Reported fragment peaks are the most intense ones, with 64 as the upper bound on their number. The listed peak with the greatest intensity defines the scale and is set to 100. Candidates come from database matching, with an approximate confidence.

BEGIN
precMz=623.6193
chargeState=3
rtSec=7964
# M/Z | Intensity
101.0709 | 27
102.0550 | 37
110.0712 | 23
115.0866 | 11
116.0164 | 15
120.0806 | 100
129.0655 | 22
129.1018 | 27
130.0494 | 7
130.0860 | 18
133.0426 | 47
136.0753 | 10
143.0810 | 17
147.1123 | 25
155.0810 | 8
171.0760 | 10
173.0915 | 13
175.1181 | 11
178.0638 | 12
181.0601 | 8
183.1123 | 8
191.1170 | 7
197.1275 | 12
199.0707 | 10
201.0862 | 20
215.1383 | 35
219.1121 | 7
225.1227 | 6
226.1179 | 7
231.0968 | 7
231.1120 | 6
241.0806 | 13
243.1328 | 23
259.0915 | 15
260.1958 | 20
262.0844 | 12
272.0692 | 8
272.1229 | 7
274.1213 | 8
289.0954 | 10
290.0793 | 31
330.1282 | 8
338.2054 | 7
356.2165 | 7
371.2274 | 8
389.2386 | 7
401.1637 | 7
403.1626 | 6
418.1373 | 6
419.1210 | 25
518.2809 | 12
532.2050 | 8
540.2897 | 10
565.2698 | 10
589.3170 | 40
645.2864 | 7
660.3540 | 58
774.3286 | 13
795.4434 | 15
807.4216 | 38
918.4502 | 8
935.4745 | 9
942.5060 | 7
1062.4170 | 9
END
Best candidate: ELIC(cam)EEC(cam)QFAAEELK (0.99)
Calculated monoisotopic mass: 1867.8332 Da
Mass error: +1.5 ppm
Intensity explained: 80%
Bonds covered: 12 of 14
Source protein: BMA-SPP-10 (bma-spp-10, A0A1U7F3L5)
Stretches of unproven order: E1-L2, C4-E5
What each peak is:
147.11,y1
260.20,y2
389.24,y3
518.28,y4
589.32,y5
660.35,y6
807.42,y7
935.47,y8
243.13,b2
356.22,b3
645.29,b5
774.33,b6
1062.42,b8
129.10,y1-H2O
130.09,y1-NH3
371.23,y3-H2O
918.45,y8-NH3
225.12,b2-H2O
338.21,b3-H2O
102.06,a1
215.14,a2
115.09,internal-AA-CO
143.08,internal-AA
173.09,internal-AE-CO
191.12,internal-FA-CO
201.09,internal-AE
219.11,internal-FA
231.10,internal-EE-CO
241.08,internal-EE-H2O
259.09,internal-EE
262.08,internal-C(cam)E-CO
272.07,internal-C(cam)E-H2O
272.12,internal-AAE
274.12,internal-IC(cam)
289.10,internal-C(cam)Q
290.08,internal-C(cam)E
330.13,internal-AEE
401.16,internal-AAEE
403.16,internal-IC(cam)E
418.14,internal-EC(cam)Q
419.12,internal-C(cam)EE
532.21,internal-IC(cam)EE
101.07,immonium Q
120.08,immonium F
133.04,immonium C(cam)

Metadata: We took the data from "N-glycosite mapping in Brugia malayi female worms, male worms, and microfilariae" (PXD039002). Material from Brugia malayi was analysed. Experimental condition: material: whole worms; time: adult male; treatment: PNGase F deglycosylation in 18O water; extract: total tryptic peptides (no enrichment). Protease used: trypsin. These spectra were measured on Q Exactive.